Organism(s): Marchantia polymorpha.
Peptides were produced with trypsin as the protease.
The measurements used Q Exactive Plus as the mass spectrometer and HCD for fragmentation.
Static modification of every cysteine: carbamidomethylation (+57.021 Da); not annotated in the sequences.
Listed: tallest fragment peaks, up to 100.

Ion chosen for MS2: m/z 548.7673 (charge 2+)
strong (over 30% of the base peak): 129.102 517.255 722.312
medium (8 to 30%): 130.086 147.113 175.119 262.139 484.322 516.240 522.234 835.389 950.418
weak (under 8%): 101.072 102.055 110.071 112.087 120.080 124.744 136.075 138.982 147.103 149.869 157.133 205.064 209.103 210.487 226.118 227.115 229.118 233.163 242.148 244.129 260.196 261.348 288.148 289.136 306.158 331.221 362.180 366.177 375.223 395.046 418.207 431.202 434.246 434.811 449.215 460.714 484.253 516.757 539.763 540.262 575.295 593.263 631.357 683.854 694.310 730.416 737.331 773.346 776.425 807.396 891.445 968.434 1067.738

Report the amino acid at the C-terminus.
Lysine (K)

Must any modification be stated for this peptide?
The answer is no.

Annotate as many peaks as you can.
147.113 (y1 +K) | 262.139 (y2 +D) | 375.223 (y3 +L) | 575.295 (y5 +AE) | 522.234 (b4) | 593.263 (b5 +A) | 722.312 (b6 +E) | 835.389 (b7 +L) | 418.207 (b7^2) | 950.418 (b8 +D) | 129.102 (y1-H2O) | 130.086 (y1-NH3) | 244.129 (y2-H2O) | 227.115 (b2-NH3) | 694.310 (a6) | 807.396 (a7) | 539.763 (parent-H2O^2) | 540.262 (parent-NH3^2) | 102.055 (imm E) | 112.087 (imm R-NH3) | 136.075 (imm Y)

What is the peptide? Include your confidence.
  SRYDAELDK (prob. 0.98)

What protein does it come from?
Putative rRNA methyltransferase (AXG93_1774s1070, A0A176W1Q6), residues 487 to 495.

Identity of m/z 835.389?
m/z 835.389 represents b7, namely the first 7 residues (SRYDAEL), charge 1+.